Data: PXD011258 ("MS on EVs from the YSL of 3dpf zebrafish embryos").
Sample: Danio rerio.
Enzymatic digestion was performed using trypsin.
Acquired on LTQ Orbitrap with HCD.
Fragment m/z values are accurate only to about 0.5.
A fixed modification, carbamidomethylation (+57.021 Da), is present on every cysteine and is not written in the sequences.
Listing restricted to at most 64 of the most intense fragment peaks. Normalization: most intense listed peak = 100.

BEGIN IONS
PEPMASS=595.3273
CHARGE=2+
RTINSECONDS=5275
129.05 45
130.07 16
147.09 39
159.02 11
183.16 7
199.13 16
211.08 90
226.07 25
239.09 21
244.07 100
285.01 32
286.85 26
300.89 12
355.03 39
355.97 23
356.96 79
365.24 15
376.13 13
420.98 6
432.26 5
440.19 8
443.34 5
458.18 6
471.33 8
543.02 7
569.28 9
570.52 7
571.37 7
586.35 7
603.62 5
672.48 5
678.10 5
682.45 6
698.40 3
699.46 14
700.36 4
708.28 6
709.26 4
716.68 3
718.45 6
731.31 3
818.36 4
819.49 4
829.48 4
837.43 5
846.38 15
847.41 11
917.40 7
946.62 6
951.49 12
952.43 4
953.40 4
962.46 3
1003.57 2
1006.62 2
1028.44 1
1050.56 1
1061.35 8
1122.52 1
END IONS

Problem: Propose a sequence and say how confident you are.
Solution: QIETVFDIPK
Match confidence: 0.98

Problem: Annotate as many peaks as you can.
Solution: 129.05 y1-H2O, 147.09 y1, 226.07 y2-H2O, 244.07 y2, 356.96 y3, 571.37 b5, 586.35 parent-H2O^2, 819.49 y7, 1061.35 y9

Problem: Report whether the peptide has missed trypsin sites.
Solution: No.